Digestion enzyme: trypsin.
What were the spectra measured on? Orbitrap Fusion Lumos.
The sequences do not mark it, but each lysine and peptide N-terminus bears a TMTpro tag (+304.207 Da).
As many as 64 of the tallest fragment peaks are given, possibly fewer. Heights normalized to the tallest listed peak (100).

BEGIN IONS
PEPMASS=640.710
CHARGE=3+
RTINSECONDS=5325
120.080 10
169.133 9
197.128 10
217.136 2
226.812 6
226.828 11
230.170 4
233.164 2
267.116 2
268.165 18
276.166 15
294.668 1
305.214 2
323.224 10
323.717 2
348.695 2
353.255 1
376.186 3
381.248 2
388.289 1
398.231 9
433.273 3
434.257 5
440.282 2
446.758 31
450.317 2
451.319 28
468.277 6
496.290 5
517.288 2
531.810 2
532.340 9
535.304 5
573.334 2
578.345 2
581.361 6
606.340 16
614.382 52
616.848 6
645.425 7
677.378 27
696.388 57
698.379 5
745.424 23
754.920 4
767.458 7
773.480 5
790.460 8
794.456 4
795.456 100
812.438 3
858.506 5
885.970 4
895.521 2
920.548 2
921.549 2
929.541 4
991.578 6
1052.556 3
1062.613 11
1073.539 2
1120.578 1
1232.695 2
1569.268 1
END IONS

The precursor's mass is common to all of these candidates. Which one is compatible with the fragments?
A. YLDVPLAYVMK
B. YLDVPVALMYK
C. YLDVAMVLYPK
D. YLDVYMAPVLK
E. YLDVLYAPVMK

It's B: YLDVPVALMYK.

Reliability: confident
Ions assigned: 795.456 is b4; 696.388 is b3; 614.382 is y2; 451.319 is y1; 745.424 is y3; 268.165 is internal PVA; 1062.613 is b7; 197.128 is internal VP; 169.133 is internal VP-CO; 767.458 is a4; 581.361 is b2; 991.578 is b6; 468.277 is b1; 858.506 is y4; 929.541 is y5; 305.214 is tag ion; 440.282 is a1; 381.248 is internal PVAL